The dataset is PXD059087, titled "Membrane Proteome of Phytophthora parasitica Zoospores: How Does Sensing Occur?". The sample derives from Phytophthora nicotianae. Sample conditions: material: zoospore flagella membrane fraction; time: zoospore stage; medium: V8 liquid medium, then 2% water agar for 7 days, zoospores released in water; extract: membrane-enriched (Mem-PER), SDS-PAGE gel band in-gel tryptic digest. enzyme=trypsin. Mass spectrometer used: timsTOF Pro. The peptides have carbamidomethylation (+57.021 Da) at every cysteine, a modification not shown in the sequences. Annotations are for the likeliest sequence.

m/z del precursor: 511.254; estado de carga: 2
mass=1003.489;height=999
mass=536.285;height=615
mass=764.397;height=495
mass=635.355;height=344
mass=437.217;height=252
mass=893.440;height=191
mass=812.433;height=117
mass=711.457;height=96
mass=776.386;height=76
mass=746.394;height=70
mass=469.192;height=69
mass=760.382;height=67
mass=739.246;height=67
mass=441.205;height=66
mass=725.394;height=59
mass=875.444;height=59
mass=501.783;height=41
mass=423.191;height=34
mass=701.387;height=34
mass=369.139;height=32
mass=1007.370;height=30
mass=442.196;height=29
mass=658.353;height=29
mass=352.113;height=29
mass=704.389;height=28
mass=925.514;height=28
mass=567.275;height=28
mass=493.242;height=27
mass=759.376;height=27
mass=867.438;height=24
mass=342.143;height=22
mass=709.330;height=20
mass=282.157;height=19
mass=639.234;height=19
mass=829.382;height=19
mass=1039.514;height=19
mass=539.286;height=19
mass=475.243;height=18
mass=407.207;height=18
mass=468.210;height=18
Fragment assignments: {"437.22": "y3", "536.29": "y4", "635.36": "y5", "764.40": "y6", "893.44": "y7", "369.14": "b3-H2O", "468.21": "b4-H2O", "469.19": "b4-NH3", "567.28": "b5-H2O", "829.38": "b7-H2O"}
Potential peptides: {"QEEVVFDR": "99%"}
Modifications: none
Formula: C44H68N12O16
Cleavages seen: 5 of 7
Observed mass: 1020.493 Da
Cleavage: one end was not made by the enzyme
Residues the ladder does not order: F6-R8